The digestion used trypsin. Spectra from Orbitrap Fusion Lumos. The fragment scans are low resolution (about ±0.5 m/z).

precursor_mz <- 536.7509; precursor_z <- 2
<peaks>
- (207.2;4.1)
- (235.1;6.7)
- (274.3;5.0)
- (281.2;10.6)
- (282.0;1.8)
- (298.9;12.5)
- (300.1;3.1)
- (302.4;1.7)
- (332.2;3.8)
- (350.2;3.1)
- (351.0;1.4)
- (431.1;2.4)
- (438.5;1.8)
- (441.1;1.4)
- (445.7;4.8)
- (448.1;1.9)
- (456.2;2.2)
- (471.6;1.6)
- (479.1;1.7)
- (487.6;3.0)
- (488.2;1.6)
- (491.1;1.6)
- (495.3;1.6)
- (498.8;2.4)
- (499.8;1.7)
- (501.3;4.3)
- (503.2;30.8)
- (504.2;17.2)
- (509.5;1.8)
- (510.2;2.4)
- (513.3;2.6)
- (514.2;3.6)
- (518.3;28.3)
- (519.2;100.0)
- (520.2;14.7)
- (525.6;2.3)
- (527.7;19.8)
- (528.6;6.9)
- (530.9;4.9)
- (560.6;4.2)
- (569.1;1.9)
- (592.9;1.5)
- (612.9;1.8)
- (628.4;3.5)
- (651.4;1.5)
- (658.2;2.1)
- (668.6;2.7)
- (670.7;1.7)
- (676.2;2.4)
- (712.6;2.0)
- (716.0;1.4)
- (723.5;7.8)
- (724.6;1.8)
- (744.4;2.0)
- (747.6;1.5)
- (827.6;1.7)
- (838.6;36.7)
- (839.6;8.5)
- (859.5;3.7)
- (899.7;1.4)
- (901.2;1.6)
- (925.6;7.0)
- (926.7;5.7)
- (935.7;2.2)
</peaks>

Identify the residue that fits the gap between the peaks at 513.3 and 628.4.
With a residue mass of 115.0, aspartate (D) matches the gap of 115.1.

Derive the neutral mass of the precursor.
Take the m/z, subtract 1.00728, multiply what remains by 2, and you get 1071.487 Da.

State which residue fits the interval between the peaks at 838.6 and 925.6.
The difference is 87.0, which corresponds to serine (S), residue mass 87.0.

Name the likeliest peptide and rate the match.
FSDYDANLK
Match probability: 0.99

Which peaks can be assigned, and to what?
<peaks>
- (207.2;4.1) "a2"
- (235.1;6.7) "b2"
- (274.3;5.0) "?"
- (281.2;10.6) "?"
- (282.0;1.8) "?"
- (298.9;12.5) "?"
- (300.1;3.1) "?"
- (302.4;1.7) "?"
- (332.2;3.8) "b3-H2O"
- (350.2;3.1) "b3"
- (351.0;1.4) "?"
- (431.1;2.4) "?"
- (438.5;1.8) "?"
- (441.1;1.4) "?"
- (445.7;4.8) "?"
- (448.1;1.9) "?"
- (456.2;2.2) "?"
- (471.6;1.6) "?"
- (479.1;1.7) "?"
- (487.6;3.0) "?"
- (488.2;1.6) "?"
- (491.1;1.6) "?"
- (495.3;1.6) "?"
- (498.8;2.4) "?"
- (499.8;1.7) "?"
- (501.3;4.3) "?"
- (503.2;30.8) "?"
- (504.2;17.2) "?"
- (509.5;1.8) "?"
- (510.2;2.4) "?"
- (513.3;2.6) "b4"
- (514.2;3.6) "?"
- (518.3;28.3) "?"
- (519.2;100.0) "?"
- (520.2;14.7) "?"
- (525.6;2.3) "?"
- (527.7;19.8) "precursor-H2O²⁺"
- (528.6;6.9) "?"
- (530.9;4.9) "?"
- (560.6;4.2) "y5"
- (569.1;1.9) "?"
- (592.9;1.5) "?"
- (612.9;1.8) "?"
- (628.4;3.5) "b5"
- (651.4;1.5) "?"
- (658.2;2.1) "?"
- (668.6;2.7) "?"
- (670.7;1.7) "?"
- (676.2;2.4) "?"
- (712.6;2.0) "?"
- (716.0;1.4) "?"
- (723.5;7.8) "y6"
- (724.6;1.8) "y6+i"
- (744.4;2.0) "?"
- (747.6;1.5) "?"
- (827.6;1.7) "?"
- (838.6;36.7) "y7"
- (839.6;8.5) "y7+i"
- (859.5;3.7) "?"
- (899.7;1.4) "?"
- (901.2;1.6) "?"
- (925.6;7.0) "y8"
- (926.7;5.7) "?"
- (935.7;2.2) "?"
</peaks>

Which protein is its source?
Uncharacterized protein (SELMODRAFT_417769, D8S3K0), residues 183 to 191.

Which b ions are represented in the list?
b2, b3, b4 and b5.

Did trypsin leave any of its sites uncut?
It has none.

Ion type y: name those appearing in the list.
y5, y6, y7 and y8.